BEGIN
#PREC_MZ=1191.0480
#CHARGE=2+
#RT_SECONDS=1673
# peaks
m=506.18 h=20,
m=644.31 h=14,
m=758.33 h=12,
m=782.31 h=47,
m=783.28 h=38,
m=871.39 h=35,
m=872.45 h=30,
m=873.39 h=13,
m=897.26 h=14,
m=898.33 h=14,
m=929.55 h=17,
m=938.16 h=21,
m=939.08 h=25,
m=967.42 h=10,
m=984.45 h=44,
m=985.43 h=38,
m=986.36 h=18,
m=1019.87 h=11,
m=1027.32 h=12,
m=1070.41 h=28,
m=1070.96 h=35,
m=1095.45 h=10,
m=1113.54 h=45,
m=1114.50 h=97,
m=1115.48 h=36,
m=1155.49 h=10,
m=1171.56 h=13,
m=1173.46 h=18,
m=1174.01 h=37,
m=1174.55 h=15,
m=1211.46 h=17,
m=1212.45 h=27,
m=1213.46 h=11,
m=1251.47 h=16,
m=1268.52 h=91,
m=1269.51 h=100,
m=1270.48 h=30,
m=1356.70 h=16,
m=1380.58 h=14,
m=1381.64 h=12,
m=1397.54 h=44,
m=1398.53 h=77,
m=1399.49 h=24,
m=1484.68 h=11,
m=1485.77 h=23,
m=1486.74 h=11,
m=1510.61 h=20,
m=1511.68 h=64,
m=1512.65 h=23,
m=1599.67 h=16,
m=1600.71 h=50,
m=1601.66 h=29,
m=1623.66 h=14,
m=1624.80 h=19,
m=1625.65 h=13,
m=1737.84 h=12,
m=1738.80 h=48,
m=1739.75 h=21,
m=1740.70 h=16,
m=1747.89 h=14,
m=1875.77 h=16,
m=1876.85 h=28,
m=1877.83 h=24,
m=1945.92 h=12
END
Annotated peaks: y6 at 506.18, y8 +FE at 782.31, y9 +D at 897.26, y12 +GQE at 1211.46, y13 +G at 1268.52, y14 +E at 1397.54, y15 +L at 1510.61, y16 +L at 1623.66, y17 +N at 1737.84, y20^2+ +TYH at 1070.41, b5 at 644.31, b6 +N at 758.33, b7 +L at 871.39, b8 +L at 984.45, b9 +E at 1113.54, b13 at 1484.68, b14 +D at 1599.67, b16 +FE at 1875.77, y13-NH3 at 1251.47, y14-NH3 at 1380.58, b8-NH3 at 967.42, b9-H2O at 1095.45, y14-NH3 13C at 1381.64
Candidate peptides:
1. IETYHNLLEGGQEDFESSGAGK 99%
Monoisotopic mass: 2380.0819 Da
Precursor error: -0.2 ppm
Explained intensity: 32%
Bonds covered: 10 of 21
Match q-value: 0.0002
Protein match: Keratin, type I cytoskeletal 9 (KRT9, P35527)
Taxon: Homo sapiens
Peptide ends: one end was not made by the enzyme
Order taken from the database: I1-E2, T3-H5, G11-E13, F15-E16, S17-K22

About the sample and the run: The sample was sourced from Homo sapiens. Experimental condition: material: blood serum; extract: monomeric IgA1 fraction. Cleavage enzyme: trypsin. Tandem mass spectra were obtained on LTQ Orbitrap Velos. MS2 resolution: low (0.5 m/z tolerance).